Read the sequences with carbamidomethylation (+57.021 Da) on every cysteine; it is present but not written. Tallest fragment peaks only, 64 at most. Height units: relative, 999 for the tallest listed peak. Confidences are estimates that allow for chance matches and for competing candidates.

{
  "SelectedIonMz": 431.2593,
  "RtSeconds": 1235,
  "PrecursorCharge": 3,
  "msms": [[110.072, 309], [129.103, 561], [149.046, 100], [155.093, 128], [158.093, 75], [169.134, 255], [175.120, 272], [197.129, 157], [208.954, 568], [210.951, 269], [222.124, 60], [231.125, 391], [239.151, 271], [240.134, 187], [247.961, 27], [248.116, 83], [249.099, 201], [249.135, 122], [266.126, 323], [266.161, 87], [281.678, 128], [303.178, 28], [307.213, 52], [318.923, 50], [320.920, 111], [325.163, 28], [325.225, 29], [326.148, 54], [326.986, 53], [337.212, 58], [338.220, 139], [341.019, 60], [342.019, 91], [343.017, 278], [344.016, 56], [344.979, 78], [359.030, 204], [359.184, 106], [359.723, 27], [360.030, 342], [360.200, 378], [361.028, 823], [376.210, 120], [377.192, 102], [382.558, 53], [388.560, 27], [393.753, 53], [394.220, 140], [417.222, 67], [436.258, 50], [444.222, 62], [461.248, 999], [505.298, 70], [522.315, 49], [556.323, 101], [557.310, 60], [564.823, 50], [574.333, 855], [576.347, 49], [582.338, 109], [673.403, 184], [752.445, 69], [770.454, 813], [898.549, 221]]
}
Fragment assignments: 175.120 is y(1), 303.178 is y(2), 360.200 is y(3), 461.248 is y(4), 231.125 is y(4)^2, 574.333 is y(5), 673.403 is y(6), 770.454 is y(7), 898.549 is y(8), 582.338 is y(10)^2, 388.560 is y(10)^3, 266.161 is b(2), 394.220 is b(3), 522.315 is b(4), 359.723 is b(6)^2, 158.093 is y(1)-NH3, 444.222 is y(4)-NH3, 222.124 is y(4)-H2O^2, 556.323 is y(5)-H2O, 557.310 is y(5)-NH3, 752.445 is y(7)-H2O, 249.135 is b(2)-NH3, 376.210 is b(3)-H2O, 377.192 is b(3)-NH3, 169.134 is internal PV-CO, 197.129 is internal PV, 266.126 is internal HQ, 325.225 is internal KPV, 110.072 is Imm-H
Plausible peptides:
1. KHQKPVLTGQR (confidence 0.99)
Mods: none; Molecular formula: C56H98N20O15; Calculated monoisotopic mass: 1290.7521 Da; Error: +3.1 ppm; Organism: Homo sapiens; Precursor neutral mass: 1290.756 Da; Order not fixed by the main ion series: none

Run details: The analysed material came from Homo sapiens. Fragmented using HCD.